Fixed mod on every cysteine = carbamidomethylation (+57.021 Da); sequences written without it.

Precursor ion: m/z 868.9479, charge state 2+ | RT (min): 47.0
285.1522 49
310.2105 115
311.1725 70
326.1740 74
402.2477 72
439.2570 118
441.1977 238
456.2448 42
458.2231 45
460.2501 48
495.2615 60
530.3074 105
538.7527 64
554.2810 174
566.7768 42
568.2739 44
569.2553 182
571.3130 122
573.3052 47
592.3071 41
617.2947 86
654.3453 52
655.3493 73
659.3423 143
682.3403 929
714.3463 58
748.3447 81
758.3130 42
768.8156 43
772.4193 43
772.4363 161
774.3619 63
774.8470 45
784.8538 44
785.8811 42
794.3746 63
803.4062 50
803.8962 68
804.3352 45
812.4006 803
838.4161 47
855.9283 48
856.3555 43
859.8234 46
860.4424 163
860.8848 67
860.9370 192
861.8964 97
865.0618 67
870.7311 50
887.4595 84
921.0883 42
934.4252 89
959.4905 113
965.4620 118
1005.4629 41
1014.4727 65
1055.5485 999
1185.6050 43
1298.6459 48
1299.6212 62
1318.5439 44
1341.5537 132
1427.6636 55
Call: IPVEDQPADIEQQVR (99%)
Calculated mass: 1735.8741 Da
Cleavages seen: 10 of 14
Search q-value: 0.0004
Neutral mass: 1735.881 Da
Stretches of unproven order: P2-V3, P7-A8, Q13-R15
Labelled peaks: b_3 = 310.2105, PVE internal = 326.1740, y_3 = 402.2477, b_4 = 439.2570, PVED internal = 441.1977, y_4 = 530.3074, b_5 = 554.2810, PVEDQ internal = 569.2553, y_10(2+) = 592.3071, a_6 = 654.3453, y_5 = 659.3423, b_6 = 682.3403, y_12(2+) = 714.3463, y_6 = 772.4363, y_14-H2O(2+) = 803.4062, y_14-NH3(2+) = 803.8962, y_14(2+) = 812.4006, p-NH3(2+) = 860.4424, p-NH3(2+) iso1 = 860.9370, y_7 = 887.4595, b_9 = 965.4620, y_9 = 1055.5485, y_11 = 1298.6459, y_12 = 1427.6636

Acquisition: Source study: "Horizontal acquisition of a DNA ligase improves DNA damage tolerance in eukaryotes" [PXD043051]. The sample was obtained from Adineta vaga. Sample conditions: material: whole animal soluble protein extract. The protease here was trypsin. Instrument for these spectra: timsTOF Pro.